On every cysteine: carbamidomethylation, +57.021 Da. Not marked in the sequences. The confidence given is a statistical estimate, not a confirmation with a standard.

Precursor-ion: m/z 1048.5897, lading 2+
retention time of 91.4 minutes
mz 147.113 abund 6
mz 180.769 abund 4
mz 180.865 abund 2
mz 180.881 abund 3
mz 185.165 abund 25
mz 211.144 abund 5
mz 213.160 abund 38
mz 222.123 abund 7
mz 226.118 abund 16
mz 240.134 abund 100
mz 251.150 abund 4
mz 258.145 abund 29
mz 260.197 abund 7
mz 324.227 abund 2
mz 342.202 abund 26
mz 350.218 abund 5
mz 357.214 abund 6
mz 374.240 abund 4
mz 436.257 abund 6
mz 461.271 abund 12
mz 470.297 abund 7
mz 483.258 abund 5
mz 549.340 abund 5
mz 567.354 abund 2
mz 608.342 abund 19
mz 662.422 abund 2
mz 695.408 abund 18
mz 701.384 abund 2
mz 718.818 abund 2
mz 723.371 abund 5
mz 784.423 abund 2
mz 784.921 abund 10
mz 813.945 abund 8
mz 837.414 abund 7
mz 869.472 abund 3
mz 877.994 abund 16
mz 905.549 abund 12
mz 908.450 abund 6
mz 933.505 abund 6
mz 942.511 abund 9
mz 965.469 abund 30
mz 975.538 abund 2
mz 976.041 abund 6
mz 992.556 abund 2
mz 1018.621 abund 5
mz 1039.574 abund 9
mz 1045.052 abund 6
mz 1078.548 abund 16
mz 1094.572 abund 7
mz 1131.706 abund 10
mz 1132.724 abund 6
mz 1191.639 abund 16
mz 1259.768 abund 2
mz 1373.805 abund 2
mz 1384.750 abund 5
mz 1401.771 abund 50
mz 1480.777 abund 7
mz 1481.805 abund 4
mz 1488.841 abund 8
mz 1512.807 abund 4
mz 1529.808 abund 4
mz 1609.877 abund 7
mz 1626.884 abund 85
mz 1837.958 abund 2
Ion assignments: 147.113 (y1 +K) | 260.197 (y2 +I) | 374.240 (y3 +N) | 461.271 (y4 +S) | 608.342 (y5 +F) | 723.371 (y6 +D) | 837.414 (y7 +N) | 908.450 (y8 +A) | 965.469 (y9 +G) | 1078.548 (y10 +L) | 1191.639 (y11 +L) | 1401.771 (y13 +PI) | 701.384 (y13++) | 1626.884 (y15 +PQ) | 813.945 (y15++) | 877.994 (y16++ +K) | 942.511 (y17++ +E) | 213.160 (b2 +LV) | 342.202 (b3 +E) | 470.297 (b4 +K) | 567.354 (b5 +P) | 695.408 (b6 +Q) | 905.549 (b8 +PI) | 1018.621 (b9 +L) | 1131.706 (b10 +L) | 1259.768 (b12 +GA) | 1373.805 (b13 +N) | 1488.841 (b14 +D) | 975.538 (b18++) | 357.214 (y3-NH3) | 1384.750 (y13-NH3) | 1512.807 (y14-NH3) | 869.472 (y16-NH3++) | 933.505 (y17-H2O++) | 549.340 (b5-H2O) | 185.165 (a2) | 1039.574 (p-H2O++) | 211.144 (int. PI) | 226.118 (int. PQ) | 240.134 (int. EK-H2O) | 258.145 (int. EK) | 324.227 (int. PIL) | 436.257 (int. PQPI) | 483.258 (int. EKPQ) | 662.422 (int. PQPILL)
Plausible peptides:
- LVEKPQPILLGANDFSNIK: 0.99
Theoretical neutral mass: 2095.1677 Da; Error: -1.4 ppm; Cleavages seen: 16 of 18; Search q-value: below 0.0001

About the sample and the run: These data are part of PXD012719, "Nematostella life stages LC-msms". The sample is from Nematostella vectensis. Proteolytic enzyme: trypsin. Which instrument and fragmentation? Q Exactive and HCD.